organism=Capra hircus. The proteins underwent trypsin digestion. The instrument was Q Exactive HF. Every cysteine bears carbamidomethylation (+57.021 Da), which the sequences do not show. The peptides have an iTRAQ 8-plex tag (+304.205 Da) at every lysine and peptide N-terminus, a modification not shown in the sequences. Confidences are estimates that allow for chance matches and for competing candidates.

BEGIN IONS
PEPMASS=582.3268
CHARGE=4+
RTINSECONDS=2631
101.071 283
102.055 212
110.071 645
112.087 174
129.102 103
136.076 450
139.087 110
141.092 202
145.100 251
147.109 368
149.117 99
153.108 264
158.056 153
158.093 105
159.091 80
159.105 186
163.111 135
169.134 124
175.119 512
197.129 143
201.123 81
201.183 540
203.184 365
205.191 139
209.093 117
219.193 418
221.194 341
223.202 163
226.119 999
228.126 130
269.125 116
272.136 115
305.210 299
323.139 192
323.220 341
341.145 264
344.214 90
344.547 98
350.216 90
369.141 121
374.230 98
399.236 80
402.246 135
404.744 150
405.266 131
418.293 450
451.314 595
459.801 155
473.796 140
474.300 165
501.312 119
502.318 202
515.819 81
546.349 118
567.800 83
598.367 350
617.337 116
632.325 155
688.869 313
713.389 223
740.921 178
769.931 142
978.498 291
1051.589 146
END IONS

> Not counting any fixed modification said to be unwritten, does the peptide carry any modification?
No reportable modification.

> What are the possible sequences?
IQNQLMSRPENIPVINR (confidence 99%)

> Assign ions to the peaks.
175.12,y1
418.29,b1
598.37,y5
305.21,cleaved tag
101.07,imm. Q
713.39,y12++
102.06,imm. E
112.09,imm. R-NH3
404.74,y7-NH3++
1051.59,y9
769.93,y13++
402.25,y3
501.31,y4
546.35,b2
272.14,y2-NH3
158.09,y1-NH3

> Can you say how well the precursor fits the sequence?
The expected m/z is 582.3296, making the error -4.8 ppm.

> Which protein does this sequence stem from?
Aminopeptidase (A0A8C2PAQ7), residues 649 to 665; it is shared, with other genes numbering 1.